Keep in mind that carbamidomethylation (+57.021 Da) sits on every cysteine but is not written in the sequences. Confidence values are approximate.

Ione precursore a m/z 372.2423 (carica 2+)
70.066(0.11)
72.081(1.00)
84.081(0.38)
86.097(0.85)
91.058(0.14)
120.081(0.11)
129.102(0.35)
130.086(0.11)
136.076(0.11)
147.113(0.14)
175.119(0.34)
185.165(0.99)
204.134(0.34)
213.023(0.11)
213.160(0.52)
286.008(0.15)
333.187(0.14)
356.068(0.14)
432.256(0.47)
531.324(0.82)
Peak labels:
y1 +R: 175.119
y3 +SA: 333.187
y4 +V: 432.256
y5 +V: 531.324
b2 +VL: 213.160
a2: 185.165
imm V: 72.081
imm L/I: 86.097
Peptide: VLVVSAR
Confidence: fairly high
Modifications: none
Theoretical neutral mass: 742.4701 Da
Mass error: -0.1 ppm
Explained intensity: 70%
Backbone bonds with an ion: 4 of 6
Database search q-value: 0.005
Neutral mass: 742.470 Da
Stretches of unproven order: V1-L2, S5-A6

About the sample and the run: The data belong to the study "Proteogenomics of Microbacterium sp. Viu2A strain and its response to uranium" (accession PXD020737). The sample is from Microbacterium sp. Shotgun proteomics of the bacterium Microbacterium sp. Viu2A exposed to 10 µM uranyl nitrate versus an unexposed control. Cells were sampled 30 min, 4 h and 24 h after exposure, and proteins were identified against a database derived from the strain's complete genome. Recorded for this sample: strain: Viu2A. Peptides were generated by digestion with trypsin. Instrument: Q Exactive HF.